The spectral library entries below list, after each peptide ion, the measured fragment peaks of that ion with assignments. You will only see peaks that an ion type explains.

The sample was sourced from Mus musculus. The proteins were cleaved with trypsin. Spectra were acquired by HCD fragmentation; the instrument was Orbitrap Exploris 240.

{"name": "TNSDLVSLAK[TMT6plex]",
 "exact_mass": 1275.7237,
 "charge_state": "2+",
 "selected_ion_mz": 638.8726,
 "Mz": [198.087, 199.071, 216.098, 230.169, 286.104, 303.130, 316.150, 317.109, 376.279, 400.146, 401.130, 418.157, 447.318, 503.246, 513.230, 531.240, 560.402, 647.434, 746.503, 859.586, 974.617, 1061.644],
 "rel": [341, 432, 2634, 6458, 316, 495, 630, 737, 4332, 771, 1196, 1853, 5704, 456, 557, 589, 2396, 10000, 4493, 760, 430, 726],
 "ann": ["b2-H2O+", "b2-NH3+", "b2+", "tag ion", "b3-NH3+", "b3+", "internal SDL", "internal NSD", "y1+", "b4-H2O+", "b4-NH3+", "b4+", "y2+", "a5+", "b5-H2O+", "b5+", "y3+", "y4+", "y5+", "y6+", "y7+", "y8+"]}
Chance of being right: 90%

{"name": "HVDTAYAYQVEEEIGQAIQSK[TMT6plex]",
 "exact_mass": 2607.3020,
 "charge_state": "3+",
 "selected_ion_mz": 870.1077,
 "Mz": [110.071, 136.076, 186.087, 201.123, 209.139, 229.118, 230.170, 237.134, 241.082, 257.124, 259.092, 292.129, 352.161, 376.275, 379.676, 461.208, 463.307, 524.247, 573.356, 574.338, 574.772, 591.366, 659.315, 687.309, 704.449, 758.346, 775.486, 903.547, 921.409, 943.549, 960.570, 1049.467, 1073.652, 1108.025, 1148.538, 1535.664],
 "rel": [6333, 5625, 825, 622, 704, 649, 4229, 893, 771, 742, 1105, 877, 431, 10000, 466, 531, 3662, 828, 418, 1001, 738, 4619, 417, 1887, 3125, 3608, 1857, 883, 1611, 429, 2256, 2164, 446, 486, 1156, 774],
 "ann": ["Imm-H", "Imm-Y", "internal GQ", "internal VE-CO", "a2+", "internal VE", "tag ion", "b2+", "internal EE-H2O", "internal GQA", "internal EE", "internal YQ", "b3+", "y1+", "b7++", "b8++", "y2+", "b5+", "y3-H2O+", "y3-NH3+", "b10++", "y3+", "a6+", "b6+", "y4+", "b7+", "y5+", "y6+", "b8+", "y7-NH3+", "y7+", "b9+", "y8+", "b20-H2O++", "b10+", "b13+"]}
Chance of being right: 99%

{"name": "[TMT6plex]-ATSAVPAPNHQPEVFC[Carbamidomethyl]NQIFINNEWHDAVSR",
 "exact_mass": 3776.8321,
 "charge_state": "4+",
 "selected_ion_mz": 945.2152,
 "Mz": [110.071, 120.081, 133.043, 141.102, 169.097, 175.119, 212.103, 227.103, 230.170, 262.151, 266.124, 275.081, 301.207, 308.106, 326.171, 342.674, 349.161, 361.219, 403.139, 432.256, 439.175, 473.239, 477.221, 489.287, 517.252, 547.283, 550.208, 560.324, 588.323, 614.278, 631.397, 643.840, 645.309, 652.351, 659.392, 684.342, 765.397, 799.489, 814.932, 827.482, 870.421, 888.467, 968.485, 999.465, 1025.506, 1038.576, 1089.532, 1113.506, 1175.636, 1210.525, 1227.551, 1303.693, 1340.633, 1370.631, 1487.703, 1600.782, 1601.795],
 "rel": [6382, 3589, 790, 473, 492, 1544, 520, 1107, 1824, 887, 780, 808, 493, 554, 969, 440, 658, 476, 717, 3240, 548, 458, 786, 573, 643, 1824, 579, 4663, 1708, 607, 920, 507, 809, 4419, 10000, 2314, 2034, 555, 2754, 3499, 1993, 1937, 775, 1101, 1137, 1214, 1214, 1354, 610, 875, 3782, 894, 2085, 862, 3254, 699, 771],
 "ann": ["Imm-H", "Imm-F", "Imm-C(cam)", "internal PA-CO", "internal PA", "y1+", "internal PN", "internal PE", "tag ion", "y2+", "internal HQ", "internal C[Carbamidomethyl]N", "b1+", "internal FC[Carbamidomethyl]", "internal PEV", "y6++", "internal PNH", "y3+", "internal C[Carbamidomethyl]NQ", "y4+", "internal WHD", "internal PEVF", "internal PNHQ", "b3+", "internal PAPNH", "y5+", "internal FC[Carbamidomethyl]NQ", "b4+", "b10++", "y10++", "a5+", "b11-NH3++", "internal PAPNHQ", "b11++", "b5+", "y6+", "b13++", "a7+", "b14++", "b7+", "y7+", "b15++", "b16++", "y8+", "b17++", "b9+", "b18++", "y9+", "b10+", "y10-NH3+", "y10+", "b11+", "y11+", "y22++", "y12+", "y13+", "y13+ 13C"]}
Chance of being right: 99%

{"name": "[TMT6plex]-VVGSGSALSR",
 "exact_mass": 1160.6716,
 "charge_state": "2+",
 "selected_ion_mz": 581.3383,
 "Mz": [112.087, 158.092, 175.119, 230.170, 245.124, 301.243, 329.238, 358.208, 428.307, 485.329, 572.335, 590.322, 629.381, 677.358, 698.402, 716.413, 734.378, 759.459, 769.436, 787.451, 833.447, 900.534],
 "rel": [496, 732, 2703, 10000, 840, 1560, 2242, 270, 662, 296, 909, 251, 449, 279, 494, 2346, 1558, 376, 261, 2409, 3014, 827],
 "ann": ["Imm-R-NH3", "y1-NH3+", "y1+", "tag ion", "y2-NH3+", "a1+", "b1+", "y3-NH3+", "b2+", "b3+", "precursor-H2O++", "y6+", "b5+", "y7+", "b6-H2O+", "b6+", "y8+", "a7+", "b7-H2O+", "b7+", "y9+", "b8+"]}
Chance of being right: 90%

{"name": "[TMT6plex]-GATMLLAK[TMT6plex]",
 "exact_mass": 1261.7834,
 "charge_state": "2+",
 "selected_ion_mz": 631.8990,
 "Mz": [230.170, 233.096, 259.196, 287.191, 330.234, 358.229, 376.275, 417.216, 431.282, 441.265, 447.313, 459.277, 560.396, 562.321, 572.305, 590.316, 622.893, 673.481, 675.405, 703.400, 788.490, 798.477, 804.519, 816.484, 859.524, 887.521, 905.577, 976.606],
 "rel": [10000, 359, 618, 2012, 2178, 2388, 4962, 227, 1119, 417, 6313, 4908, 5172, 2320, 621, 7929, 1531, 3537, 2134, 8993, 1076, 289, 2212, 7317, 269, 4018, 2439, 873],
 "ann": ["tag ion", "internal TM", "a1+", "b1+", "a2+", "b2+", "y1+", "internal ATML", "a3+", "b3-H2O+", "y2+", "b3+", "y3+", "a4+", "b4-H2O+", "b4+", "precursor-H2O++", "y4+", "a5+", "b5+", "a6+", "b6-H2O+", "y5+", "b6+", "a7+", "b7+", "y6+", "y7+"]}
Chance of being right: 99%